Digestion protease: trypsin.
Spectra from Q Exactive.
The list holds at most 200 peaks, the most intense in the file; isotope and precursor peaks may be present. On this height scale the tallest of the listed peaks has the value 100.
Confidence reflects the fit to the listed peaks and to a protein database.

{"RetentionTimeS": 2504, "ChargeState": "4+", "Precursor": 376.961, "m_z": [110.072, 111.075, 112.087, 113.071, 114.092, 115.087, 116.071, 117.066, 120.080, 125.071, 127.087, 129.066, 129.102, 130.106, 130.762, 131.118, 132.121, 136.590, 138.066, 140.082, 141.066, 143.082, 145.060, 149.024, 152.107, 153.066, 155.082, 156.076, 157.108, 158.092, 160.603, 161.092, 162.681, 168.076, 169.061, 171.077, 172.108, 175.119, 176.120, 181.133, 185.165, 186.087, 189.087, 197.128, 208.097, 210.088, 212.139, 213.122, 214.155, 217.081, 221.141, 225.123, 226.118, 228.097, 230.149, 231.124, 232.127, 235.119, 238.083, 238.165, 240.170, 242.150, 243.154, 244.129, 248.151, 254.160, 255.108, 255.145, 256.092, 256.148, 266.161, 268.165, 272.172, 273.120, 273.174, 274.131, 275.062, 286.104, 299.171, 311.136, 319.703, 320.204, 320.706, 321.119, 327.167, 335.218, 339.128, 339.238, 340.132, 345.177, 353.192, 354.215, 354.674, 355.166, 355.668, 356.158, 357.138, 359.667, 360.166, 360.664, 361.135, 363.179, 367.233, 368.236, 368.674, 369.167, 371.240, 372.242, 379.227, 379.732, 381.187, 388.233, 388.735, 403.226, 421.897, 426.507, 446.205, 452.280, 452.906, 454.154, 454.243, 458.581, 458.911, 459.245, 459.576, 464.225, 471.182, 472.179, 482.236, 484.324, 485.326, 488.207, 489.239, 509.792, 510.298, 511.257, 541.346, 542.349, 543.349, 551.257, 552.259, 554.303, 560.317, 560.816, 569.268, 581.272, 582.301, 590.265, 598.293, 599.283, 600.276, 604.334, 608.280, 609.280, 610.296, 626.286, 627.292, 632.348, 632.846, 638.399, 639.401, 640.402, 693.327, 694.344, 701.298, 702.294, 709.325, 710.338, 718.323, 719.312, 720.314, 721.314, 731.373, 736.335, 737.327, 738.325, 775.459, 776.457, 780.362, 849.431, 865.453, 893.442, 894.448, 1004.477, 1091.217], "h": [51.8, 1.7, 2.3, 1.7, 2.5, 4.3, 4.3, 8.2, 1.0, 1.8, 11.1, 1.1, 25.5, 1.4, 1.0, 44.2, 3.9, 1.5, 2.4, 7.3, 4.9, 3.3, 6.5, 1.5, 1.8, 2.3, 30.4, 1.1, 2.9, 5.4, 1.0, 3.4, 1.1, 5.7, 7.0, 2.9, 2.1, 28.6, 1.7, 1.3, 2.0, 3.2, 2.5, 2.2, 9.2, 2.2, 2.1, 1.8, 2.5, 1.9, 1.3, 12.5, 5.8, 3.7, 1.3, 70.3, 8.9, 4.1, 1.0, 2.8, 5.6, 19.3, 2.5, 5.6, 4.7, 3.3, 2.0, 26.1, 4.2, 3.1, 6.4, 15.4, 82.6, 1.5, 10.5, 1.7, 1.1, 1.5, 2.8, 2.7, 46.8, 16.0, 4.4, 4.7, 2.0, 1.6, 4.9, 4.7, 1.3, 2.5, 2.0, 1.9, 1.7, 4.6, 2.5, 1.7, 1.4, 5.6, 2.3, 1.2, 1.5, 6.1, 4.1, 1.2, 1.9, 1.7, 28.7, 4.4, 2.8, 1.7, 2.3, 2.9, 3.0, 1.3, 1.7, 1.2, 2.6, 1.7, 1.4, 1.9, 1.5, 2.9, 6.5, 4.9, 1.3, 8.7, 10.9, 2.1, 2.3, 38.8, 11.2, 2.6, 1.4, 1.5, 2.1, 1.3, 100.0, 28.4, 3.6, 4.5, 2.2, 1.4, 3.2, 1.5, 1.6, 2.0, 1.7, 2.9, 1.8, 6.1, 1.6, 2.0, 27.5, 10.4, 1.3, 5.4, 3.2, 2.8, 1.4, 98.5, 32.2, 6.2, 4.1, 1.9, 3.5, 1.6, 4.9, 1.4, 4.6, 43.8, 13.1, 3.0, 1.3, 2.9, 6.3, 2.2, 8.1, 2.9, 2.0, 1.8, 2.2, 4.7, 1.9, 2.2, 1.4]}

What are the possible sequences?
LQGSTDKHPGLVPR (confidence 99%)

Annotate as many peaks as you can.
110.072 -> immonium H, 111.075 -> immonium H M+1, 112.087 -> immonium R-NH3, 117.066 -> internal GS-CO, 127.087 -> internal PG-CO, 136.590 -> y2++, 145.060 -> internal GS, 155.082 -> internal PG, 157.108 -> y1-H2O, 158.092 -> y1-NH3, 161.092 -> internal ST-CO, 171.077 -> internal ST-H2O, 175.119 -> y1, 186.087 -> internal QG, 189.087 -> internal ST, 197.128 -> internal VP, 214.155 -> a2, 217.081 -> internal TD, 225.123 -> b2-NH3, 235.119 -> internal HP, 238.165 -> internal KH-CO, 242.150 -> b2, 243.154 -> b2 M+1, 244.129 -> internal DK, 254.160 -> y2-H2O, 255.108 -> internal QGS-H2O, 255.145 -> y2-NH3, 256.148 -> y2-NH3 M+1, 266.161 -> internal KH, 268.165 -> internal PGL, 272.172 -> y2, 273.120 -> internal QGS, 273.174 -> y2 M+1, 299.171 -> b3, 319.703 -> y6++, 320.204 -> y6++ M+1, 320.706 -> y6++ M+2, 327.167 -> internal TDK-H2O, 345.177 -> internal TDK, 354.215 -> y3-NH3, 361.135 -> internal GSTD, 367.233 -> internal PGLV, 368.236 -> internal PGLV M+1, 371.240 -> y3, 372.242 -> y3 M+1, 381.187 -> internal DKH, 388.233 -> y7++, 421.897 -> y12+++, 452.280 -> y8++, 482.236 -> internal TDKH, 484.324 -> y4, 485.326 -> y4 M+1, 509.792 -> y9++, 511.257 -> b10++, 541.346 -> y5, 542.349 -> y5 M+1, 543.349 -> y5 M+2, 560.317 -> y10++, 560.816 -> y10++ M+1, 632.348 -> y12++, 632.846 -> y12++ M+1, 638.399 -> y6, 639.401 -> y6 M+1, 640.402 -> y6 M+2, 775.459 -> y7, 776.457 -> y7 M+1, 1004.477 -> b10-NH3